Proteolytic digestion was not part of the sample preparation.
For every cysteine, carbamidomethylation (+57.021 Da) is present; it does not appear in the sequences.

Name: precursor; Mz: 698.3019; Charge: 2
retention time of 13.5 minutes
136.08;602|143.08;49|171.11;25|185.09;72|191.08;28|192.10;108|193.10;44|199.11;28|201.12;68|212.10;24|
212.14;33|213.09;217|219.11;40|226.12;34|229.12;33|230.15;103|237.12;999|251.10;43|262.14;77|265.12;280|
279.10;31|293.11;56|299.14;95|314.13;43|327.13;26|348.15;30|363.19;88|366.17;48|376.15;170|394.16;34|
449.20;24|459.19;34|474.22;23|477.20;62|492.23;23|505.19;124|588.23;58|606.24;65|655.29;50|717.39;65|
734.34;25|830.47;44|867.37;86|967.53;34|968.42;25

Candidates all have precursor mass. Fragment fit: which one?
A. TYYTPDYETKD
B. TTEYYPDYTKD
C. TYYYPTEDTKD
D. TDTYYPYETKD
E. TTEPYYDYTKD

A - TYYTPDYETKD.

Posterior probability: 99%
Labelled peaks:
y2	262.14
y3	363.19
y4	492.23
y5	655.29
y7	867.37
y8	968.42
b2	265.12
y4-H2O	474.22
a2	237.12
int TP-CO	171.11
int PD-CO	185.09
int TP	199.11
int TK-H2O	212.14
int PD	213.09
int TK	230.15
int DY-CO	251.10
int DY	279.10
int YE	293.11
int YY-CO	299.14
int TPD	314.13
int YY	327.13
int PDY	376.15
int YTPD	477.20
int PDYE	505.19
int PDYET	606.24
immonium Y	136.08